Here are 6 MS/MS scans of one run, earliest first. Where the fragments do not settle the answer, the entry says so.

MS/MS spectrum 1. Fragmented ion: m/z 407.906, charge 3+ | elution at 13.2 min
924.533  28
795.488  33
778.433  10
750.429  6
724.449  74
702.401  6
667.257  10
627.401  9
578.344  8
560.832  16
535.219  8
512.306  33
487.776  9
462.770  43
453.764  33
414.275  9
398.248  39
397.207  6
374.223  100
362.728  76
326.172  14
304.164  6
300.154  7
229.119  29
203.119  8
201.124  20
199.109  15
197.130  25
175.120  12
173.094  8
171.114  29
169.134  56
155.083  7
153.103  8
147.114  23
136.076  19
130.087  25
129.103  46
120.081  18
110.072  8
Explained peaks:
147.11 y1 +K
414.28 y4 +PGL
627.40 y6 +GR
724.45 y7 +P
362.73 y7^2+
795.49 y8 +A
398.25 y8^2+
924.53 y9 +E
462.77 y9^2+
512.31 y10^2+ +V
560.83 y11^2+ +P
374.22 y11^3+
199.11 b2 +TP
129.10 y1-18
130.09 y1-17
453.76 y9-18^2+
171.11 a2
155.08 int. PG
169.13 int. PV-28
197.13 int. PV
201.12 int. VE-28
229.12 int. VE
326.17 int. PVE
578.34 int. PGRPGL
Best match: TPVEAPGRPGLK
Estimated confidence: 0.99
Other possibilities: n/a
Elemental formula: C54H92N16O16; Monoisotopic mass: 1220.6877 Da; Bonds covered: 8 of 11; Precursor neutral mass: 1220.696 Da; Order not shown by the fragments: G7-R8, P9-L11

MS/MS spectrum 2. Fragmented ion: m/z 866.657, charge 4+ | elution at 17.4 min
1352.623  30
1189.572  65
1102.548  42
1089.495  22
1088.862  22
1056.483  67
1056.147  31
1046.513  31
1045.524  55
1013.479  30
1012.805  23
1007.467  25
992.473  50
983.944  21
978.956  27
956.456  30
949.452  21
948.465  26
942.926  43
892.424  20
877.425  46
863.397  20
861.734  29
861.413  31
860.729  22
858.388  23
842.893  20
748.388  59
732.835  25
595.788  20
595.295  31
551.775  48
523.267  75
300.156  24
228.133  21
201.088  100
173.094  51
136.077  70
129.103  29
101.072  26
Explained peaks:
748.39 y7
877.43 y8 +E
948.47 y9 +A
1045.52 y10 +P
523.27 y10^2+
1102.55 y11 +G
551.78 y11^2+
1189.57 y12 +S
595.30 y12^2+
1352.62 y13 +Y
1012.81 y27^3+
201.09 b2 +AE
300.16 b3 +V
1089.50 b9
942.93 b16^2+
992.47 b17^2+ +V
1056.48 b18^2+ +Q
129.10 y1-18
983.94 b17-17^2+
173.09 a2
228.13 int. VQ
101.07 imm Q
136.08 imm Y
Best match: AEVQEQEFQHKDETANVQYSGPAESAEDAKK
Estimated confidence: 0.90
Other possibilities: n/a
Elemental formula: C146H223N41O57; Monoisotopic mass: 3462.5811 Da; Bonds covered: 13 of 30; Precursor neutral mass: 3462.599 Da; Order not shown by the fragments: A1-E2, E5-Q9, H10-N16, S25-K31

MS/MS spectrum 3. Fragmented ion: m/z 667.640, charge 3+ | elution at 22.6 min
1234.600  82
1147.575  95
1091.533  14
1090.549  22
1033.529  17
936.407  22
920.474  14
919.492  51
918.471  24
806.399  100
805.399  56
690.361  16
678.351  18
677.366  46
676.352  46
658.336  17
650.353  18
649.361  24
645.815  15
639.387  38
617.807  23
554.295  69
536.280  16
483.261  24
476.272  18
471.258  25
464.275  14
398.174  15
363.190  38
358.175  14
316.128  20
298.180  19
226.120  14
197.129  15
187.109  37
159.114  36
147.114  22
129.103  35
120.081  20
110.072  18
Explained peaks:
936.41 y8
690.36 b6
110.07 imm H
120.08 imm F
Best match: FGIRESPYDGGEMSHYR
Estimated confidence: 0.60
Other possibilities: n/a
Precursor neutral mass: 1999.898 Da
Likely co-fragmented peptide: VSGGNLEAEISEK, 2+, precursor 666.84. Ions: y1 147.11, b2 187.11, y3 363.19, y4 476.27, y6 676.35, y7 805.40

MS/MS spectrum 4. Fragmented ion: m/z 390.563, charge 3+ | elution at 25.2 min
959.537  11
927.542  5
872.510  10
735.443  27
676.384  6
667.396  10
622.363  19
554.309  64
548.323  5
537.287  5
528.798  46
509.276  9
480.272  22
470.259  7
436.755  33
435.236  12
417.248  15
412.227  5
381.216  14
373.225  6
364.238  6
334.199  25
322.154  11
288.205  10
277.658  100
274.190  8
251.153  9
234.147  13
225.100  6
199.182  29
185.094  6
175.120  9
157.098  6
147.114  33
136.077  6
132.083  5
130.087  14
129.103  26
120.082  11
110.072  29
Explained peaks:
147.11 y1 +K
234.15 y2 +S
381.22 y3 +F
509.28 y4 +Q
622.36 y5 +L
735.44 y6 +L
872.51 y7 +H
436.76 y7^2+
959.54 y8 +S
480.27 y8^2+
528.80 y9^2+ +P
435.24 b4
548.32 b5 +L
129.10 y1-18
130.09 y1-17
157.10 int. PS-28
185.09 int. PS
225.10 int. SH
251.15 int. HL
322.15 int. PSH
364.24 int. HLL
676.38 int. PSHLLQ
110.07 imm H
120.08 imm F
Best match: LPSHLLQFSK
Estimated confidence: 0.99
Other possibilities: n/a
Elemental formula: C55H88N14O14; Monoisotopic mass: 1168.6604 Da; Bonds covered: 9 of 9; Precursor neutral mass: 1168.667 Da; Order not shown by the fragments: none

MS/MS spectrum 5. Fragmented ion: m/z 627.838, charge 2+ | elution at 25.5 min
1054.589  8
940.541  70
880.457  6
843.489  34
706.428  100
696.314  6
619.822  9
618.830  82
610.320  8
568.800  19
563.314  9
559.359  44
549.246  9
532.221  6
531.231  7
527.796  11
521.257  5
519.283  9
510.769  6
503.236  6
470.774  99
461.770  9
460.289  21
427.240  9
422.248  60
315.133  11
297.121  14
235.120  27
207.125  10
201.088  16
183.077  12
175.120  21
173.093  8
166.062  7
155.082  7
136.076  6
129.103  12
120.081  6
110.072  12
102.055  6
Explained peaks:
175.12 y1 +R
460.29 y4 +VVS
880.46 y8
618.83 prec-18^2+
102.06 imm E
120.08 imm F
136.08 imm Y
Best match: QFVAGEYVVSR
Estimated confidence: 0.85
Other possibilities: n/a
Elemental formula: C57H87N15O17; Monoisotopic mass: 1253.6404 Da; Bonds covered: 3 of 10; Precursor neutral mass: 1253.661 Da; Order not shown by the fragments: Q1-V3, A4-Y7, V8-S10

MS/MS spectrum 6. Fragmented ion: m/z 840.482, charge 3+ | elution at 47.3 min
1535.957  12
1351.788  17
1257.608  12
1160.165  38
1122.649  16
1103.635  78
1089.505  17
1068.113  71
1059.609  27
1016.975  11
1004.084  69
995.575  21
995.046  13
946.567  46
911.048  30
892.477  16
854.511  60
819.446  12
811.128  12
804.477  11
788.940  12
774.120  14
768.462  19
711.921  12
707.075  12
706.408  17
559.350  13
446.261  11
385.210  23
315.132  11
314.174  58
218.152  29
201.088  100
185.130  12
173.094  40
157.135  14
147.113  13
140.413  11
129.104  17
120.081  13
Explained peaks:
147.11 y1 +K
218.15 y2 +A
446.26 y4 +LD
559.35 y5 +L
1122.65 y10
1351.79 y12 +KT
711.92 y13^2+ +A
768.46 y14^2+ +L
854.51 y16^2+ +TA
911.05 y17^2+ +I
946.57 y18^2+ +A
1004.08 y19^2+ +D
1068.11 y20^2+ +Q
1103.64 y21^2+ +A
1160.17 y22^2+ +L
201.09 b2 +AE
314.17 b3 +L
385.21 b4 +A
129.10 y1-18
995.58 y19-17^2+
1059.61 y20-17^2+
173.09 a2
157.14 int. LA-28
185.13 int. LA
315.13 int. AQD
Best match: AELAQDAITALAKTHEALILLDAK
Estimated confidence: 0.99
Other possibilities: n/a
Elemental formula: C112H191N29O36; Monoisotopic mass: 2518.4007 Da; Bonds covered: 15 of 23; Precursor neutral mass: 2518.424 Da; Order not shown by the fragments: A1-E2, T9-A10, K13-T14, H15-I19, L21-D22

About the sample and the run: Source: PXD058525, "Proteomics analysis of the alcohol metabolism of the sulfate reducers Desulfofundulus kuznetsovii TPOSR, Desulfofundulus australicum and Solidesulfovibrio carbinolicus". Experimental condition: material: cells; genotype: wild type; treatment: electron donor: methanol; dose: 20 mM; medium: sulfate basal medium with cobalt and vitamin B12; time: mid-exponential phase. Digest: trypsin. Setup: Orbitrap Exploris 480, HCD.